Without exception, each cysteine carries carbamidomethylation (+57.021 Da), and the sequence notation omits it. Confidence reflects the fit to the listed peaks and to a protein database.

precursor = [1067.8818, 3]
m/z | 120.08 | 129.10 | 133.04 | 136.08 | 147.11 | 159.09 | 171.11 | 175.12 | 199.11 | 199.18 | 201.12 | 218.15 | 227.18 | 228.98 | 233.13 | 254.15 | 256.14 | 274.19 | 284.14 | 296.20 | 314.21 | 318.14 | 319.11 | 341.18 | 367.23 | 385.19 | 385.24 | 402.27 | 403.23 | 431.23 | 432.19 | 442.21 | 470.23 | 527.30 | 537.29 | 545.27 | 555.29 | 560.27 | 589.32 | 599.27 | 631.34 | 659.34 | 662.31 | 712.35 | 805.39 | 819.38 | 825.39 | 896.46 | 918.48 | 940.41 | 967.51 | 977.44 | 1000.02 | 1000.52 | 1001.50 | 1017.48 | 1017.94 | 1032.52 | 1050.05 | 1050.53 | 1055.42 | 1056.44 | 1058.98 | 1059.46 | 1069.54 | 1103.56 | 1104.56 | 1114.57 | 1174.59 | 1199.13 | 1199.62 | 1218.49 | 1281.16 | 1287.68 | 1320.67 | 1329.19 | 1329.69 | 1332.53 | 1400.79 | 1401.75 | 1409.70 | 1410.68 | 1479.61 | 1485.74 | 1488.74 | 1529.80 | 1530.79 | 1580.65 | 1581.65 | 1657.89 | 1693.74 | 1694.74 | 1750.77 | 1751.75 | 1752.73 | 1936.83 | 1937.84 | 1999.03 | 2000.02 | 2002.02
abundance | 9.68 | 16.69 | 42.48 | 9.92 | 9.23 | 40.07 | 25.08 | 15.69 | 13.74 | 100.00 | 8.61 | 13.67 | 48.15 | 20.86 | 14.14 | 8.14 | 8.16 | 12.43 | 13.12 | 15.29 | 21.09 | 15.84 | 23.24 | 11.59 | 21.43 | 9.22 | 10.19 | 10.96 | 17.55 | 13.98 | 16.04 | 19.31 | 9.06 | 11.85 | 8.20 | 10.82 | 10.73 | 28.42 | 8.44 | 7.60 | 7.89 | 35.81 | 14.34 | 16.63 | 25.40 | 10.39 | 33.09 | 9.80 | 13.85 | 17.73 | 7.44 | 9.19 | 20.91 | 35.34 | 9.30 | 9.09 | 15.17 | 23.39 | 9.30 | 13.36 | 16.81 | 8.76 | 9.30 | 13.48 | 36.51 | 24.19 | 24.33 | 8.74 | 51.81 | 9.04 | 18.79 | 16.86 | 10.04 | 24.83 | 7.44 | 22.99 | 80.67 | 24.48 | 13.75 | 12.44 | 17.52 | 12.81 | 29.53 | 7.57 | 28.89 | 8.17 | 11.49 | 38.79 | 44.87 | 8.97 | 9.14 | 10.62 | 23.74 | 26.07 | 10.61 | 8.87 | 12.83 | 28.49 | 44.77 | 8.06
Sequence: LISACPYGIEVPEDKELIAANLSEEEIAK [almost certain]
Molecular formula: C141H229N33O49S
Share of listed intensity explained: 48%
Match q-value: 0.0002
Stretches of unproven order: P6-Y7, G8-E10, P12-D14, S23-E24, E25-I27
Assignments:
a2	199.18
y11	1174.59
b2	227.18
y18+i	2000.02
imm. C(cam)	133.04
PYGIEV internal	659.34
y18(2+)+i	1000.52
y18	1999.03
PYGIE internal	560.27
b7	805.39
y12	1287.68
b10	1104.56
y10	1103.56
y9	1032.52
SAC internal	319.11
y24(2+)	1329.19
b4-H2O	367.23
b3	314.21
y18(2+)	1000.02
y1-H2O	129.10
PEDKEL internal	712.35
ISAC internal	432.19
PYG internal	318.14
b3-H2O	296.20
PYGI internal	431.23
y8	918.48
y13	1400.79
y2	218.15
y14+i	1530.79
b5	545.27
b4	385.24
imm. Y	136.08
b19(2+)	1050.05
y1	147.11
PEDK internal	470.23
b22(2+)	1199.13
y15	1657.89
y2-NH3	201.12
y5	589.32
y14	1529.80
PEDKE internal	599.27
y24-NH3(2+)	1320.67

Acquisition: Proteins were subjected to digestion with trypsin. How were the spectra acquired? On Orbitrap Exploris 480, using HCD.